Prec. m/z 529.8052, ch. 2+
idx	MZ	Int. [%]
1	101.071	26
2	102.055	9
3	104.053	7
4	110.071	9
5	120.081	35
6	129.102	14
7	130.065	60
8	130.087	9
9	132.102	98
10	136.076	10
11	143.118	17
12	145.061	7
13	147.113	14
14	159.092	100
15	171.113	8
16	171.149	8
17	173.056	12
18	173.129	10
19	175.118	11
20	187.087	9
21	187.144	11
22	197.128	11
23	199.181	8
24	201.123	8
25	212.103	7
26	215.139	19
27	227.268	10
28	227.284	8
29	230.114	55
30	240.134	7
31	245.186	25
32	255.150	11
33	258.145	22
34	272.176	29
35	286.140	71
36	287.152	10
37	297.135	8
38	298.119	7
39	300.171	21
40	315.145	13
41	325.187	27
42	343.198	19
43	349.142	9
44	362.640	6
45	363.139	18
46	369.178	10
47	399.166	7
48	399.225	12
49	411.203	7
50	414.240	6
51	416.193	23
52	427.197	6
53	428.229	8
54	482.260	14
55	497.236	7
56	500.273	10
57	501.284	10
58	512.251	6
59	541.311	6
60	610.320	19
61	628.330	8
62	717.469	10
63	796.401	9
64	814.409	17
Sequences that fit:
* DGILTQWLL: highly likely
Modifications: none
Precursor mass error: +14.2 ppm
Intensity explained: 48%
Backbone bonds with an ion: 7 of 8
Order not fixed by the main ion series: D1-G2
Fragment matches:
  159.092 W immonium
  132.102 y1
  286.140 b3
  325.187 internal-LTQ-H2O
  101.071 Q immonium
  245.186 y2
  416.193 internal-TQW
  258.145 a3
  610.320 b6-H2O
  343.198 internal-LTQ
  814.409 b7
  482.260 b5-H2O
  173.056 b2
  399.225 b4
  500.273 b5
  796.401 b7-H2O
  428.229 internal-QWL
  628.330 b6
  145.061 a2
  541.311 y4-H2O

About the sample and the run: Proteolysis was carried out with trypsin. Spectra were acquired by HCD fragmentation.